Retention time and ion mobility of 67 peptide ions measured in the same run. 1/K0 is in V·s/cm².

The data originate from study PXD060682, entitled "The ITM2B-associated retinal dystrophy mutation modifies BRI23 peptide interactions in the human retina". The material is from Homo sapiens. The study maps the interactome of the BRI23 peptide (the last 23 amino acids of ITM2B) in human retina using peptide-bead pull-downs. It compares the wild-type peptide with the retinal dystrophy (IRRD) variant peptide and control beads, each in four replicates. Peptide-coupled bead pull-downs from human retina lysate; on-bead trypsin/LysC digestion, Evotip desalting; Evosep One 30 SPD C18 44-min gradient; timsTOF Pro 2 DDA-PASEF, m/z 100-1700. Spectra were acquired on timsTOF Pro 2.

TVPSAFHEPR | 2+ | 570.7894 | 12.7 min | 0.926
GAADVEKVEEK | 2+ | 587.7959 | 7.8 min | 0.923
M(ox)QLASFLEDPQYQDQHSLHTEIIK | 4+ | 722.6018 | 34.9 min | 0.978
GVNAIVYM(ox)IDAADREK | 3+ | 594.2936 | 40.2 min | 0.855
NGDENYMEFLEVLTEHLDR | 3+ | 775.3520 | 42.4 min | 1.002
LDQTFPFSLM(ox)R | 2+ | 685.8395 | 35.6 min | 0.972
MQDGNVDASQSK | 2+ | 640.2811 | 6.0 min | 0.909
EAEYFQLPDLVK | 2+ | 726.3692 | 38.5 min | 1.006
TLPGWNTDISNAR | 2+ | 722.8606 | 27.2 min | 1.016
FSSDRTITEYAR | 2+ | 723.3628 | 20.9 min | 1.016
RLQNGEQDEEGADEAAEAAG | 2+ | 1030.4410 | 11.4 min | 1.120
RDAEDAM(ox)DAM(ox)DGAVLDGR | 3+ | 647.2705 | 28.9 min | 0.910
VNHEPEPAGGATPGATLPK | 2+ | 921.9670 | 14.1 min | 1.132
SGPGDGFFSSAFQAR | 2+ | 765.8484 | 34.0 min | 1.041
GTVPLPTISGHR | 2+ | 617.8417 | 20.9 min | 0.941
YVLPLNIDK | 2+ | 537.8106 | 32.5 min | 0.878
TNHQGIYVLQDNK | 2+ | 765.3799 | 16.5 min | 1.015
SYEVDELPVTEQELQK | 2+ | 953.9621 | 30.4 min | 1.138
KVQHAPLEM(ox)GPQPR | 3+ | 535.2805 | 8.2 min | 0.795
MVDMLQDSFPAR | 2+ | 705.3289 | 31.9 min | 0.990
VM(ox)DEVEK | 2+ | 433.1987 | 5.4 min | 0.800
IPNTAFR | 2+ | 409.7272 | 14.0 min | 0.756
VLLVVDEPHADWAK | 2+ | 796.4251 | 30.1 min | 1.071
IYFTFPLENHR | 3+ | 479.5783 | 35.4 min | 0.806
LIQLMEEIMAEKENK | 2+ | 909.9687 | 37.8 min | 1.183
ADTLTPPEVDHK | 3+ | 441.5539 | 13.8 min | 0.767
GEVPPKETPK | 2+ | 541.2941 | 5.8 min | 0.879
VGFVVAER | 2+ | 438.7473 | 19.3 min | 0.785
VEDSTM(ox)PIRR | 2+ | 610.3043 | 6.8 min | 0.908
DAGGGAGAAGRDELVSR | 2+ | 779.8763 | 11.1 min | 1.048
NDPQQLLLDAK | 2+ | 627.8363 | 27.4 min | 0.966
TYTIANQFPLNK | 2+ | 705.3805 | 29.4 min | 1.030
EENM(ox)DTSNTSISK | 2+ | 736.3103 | 8.9 min | 0.967
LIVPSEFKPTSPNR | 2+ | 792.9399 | 25.3 min | 1.075
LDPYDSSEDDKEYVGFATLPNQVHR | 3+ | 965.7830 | 30.9 min | 1.191
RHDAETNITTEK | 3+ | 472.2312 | 5.7 min | 0.763
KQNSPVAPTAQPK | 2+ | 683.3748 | 7.1 min | 0.941
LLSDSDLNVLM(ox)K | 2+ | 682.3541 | 34.5 min | 0.987
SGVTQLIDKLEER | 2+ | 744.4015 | 35.4 min | 1.064
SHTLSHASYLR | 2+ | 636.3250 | 8.7 min | 0.946
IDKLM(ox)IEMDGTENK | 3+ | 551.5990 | 20.3 min | 0.809
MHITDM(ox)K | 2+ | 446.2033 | 10.4 min | 0.778
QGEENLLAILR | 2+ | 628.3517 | 38.8 min | 0.961
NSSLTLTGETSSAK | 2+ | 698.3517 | 14.4 min | 0.994
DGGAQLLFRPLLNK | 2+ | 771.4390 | 36.3 min | 1.066
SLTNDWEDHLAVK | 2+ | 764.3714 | 27.7 min | 1.056
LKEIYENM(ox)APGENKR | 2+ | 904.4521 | 14.4 min | 1.137
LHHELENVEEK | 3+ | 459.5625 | 7.8 min | 0.770
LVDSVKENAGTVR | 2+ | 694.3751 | 10.0 min | 1.010
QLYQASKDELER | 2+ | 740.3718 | 13.1 min | 1.048
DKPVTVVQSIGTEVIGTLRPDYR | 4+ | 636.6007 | 41.1 min | 0.923
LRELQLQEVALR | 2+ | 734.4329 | 28.5 min | 1.036
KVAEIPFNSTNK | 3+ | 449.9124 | 16.2 min | 0.757
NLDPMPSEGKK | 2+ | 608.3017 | 10.7 min | 0.923
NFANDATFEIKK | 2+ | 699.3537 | 21.0 min | 0.999
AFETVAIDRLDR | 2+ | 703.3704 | 25.8 min | 1.049
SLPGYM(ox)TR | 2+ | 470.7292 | 12.3 min | 0.814
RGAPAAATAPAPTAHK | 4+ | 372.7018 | 6.6 min | 0.752
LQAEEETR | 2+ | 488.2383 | 6.2 min | 0.808
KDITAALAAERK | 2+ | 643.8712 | 13.3 min | 1.009
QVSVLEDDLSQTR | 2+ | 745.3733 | 25.1 min | 1.020
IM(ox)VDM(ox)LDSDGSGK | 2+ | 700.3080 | 26.8 min | 0.981
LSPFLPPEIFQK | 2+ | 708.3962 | 41.2 min | 0.991
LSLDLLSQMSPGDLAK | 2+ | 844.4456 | 41.4 min | 1.115
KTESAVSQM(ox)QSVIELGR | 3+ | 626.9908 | 32.1 min | 0.817
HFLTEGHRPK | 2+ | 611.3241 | 6.3 min | 0.915
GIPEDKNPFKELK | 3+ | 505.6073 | 20.8 min | 0.801